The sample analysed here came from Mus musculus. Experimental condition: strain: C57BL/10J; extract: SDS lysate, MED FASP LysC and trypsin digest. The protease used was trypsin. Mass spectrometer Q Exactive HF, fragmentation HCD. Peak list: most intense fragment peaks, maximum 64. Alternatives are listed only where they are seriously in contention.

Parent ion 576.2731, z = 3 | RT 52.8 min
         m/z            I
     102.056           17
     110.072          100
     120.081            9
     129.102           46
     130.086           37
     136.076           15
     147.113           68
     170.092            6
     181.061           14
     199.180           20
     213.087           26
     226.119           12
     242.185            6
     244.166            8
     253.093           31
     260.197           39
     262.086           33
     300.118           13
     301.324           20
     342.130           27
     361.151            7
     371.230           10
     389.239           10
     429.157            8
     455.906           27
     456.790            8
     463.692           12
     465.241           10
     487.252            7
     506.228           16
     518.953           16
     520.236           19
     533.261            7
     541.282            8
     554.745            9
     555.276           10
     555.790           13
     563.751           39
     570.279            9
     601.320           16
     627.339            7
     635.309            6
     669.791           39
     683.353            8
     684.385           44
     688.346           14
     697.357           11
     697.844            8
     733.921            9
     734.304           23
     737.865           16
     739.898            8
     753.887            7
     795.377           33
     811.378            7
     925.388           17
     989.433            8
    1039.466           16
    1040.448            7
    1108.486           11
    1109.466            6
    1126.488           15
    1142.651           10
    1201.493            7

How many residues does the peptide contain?
It contains 15 residues.

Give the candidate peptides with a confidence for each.
HDLDRDCALSPDELK
Probability correct: 0.99

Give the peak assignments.
* 102.056 = imm(E)
* 110.072 = imm(H)
* 129.102 = y1-H2O
* 130.086 = y1-NH3
* 147.113 = y1
* 213.087 = internal PD
* 242.185 = y2-H2O
* 253.093 = b2
* 260.197 = y2
* 300.118 = internal SPD
* 342.130 = internal PDE
* 371.230 = y3-H2O
* 389.239 = y3
* 463.692 = b8++
* 520.236 = b9++
* 554.745 = b10-H2O++
* 563.751 = b10++
* 601.320 = y5
* 669.791 = b12++
* 688.346 = y6
* 737.865 = y13++
* 795.377 = y14++
* 1039.466 = b9
* 1108.486 = b10-H2O
* 1109.466 = b10-NH3
* 1126.488 = b10

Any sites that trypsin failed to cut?
1, namely after R5.

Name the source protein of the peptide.
Mitochondrial Rho GTPase 1 (Rhot1, Q8BG51), residues 329 to 343.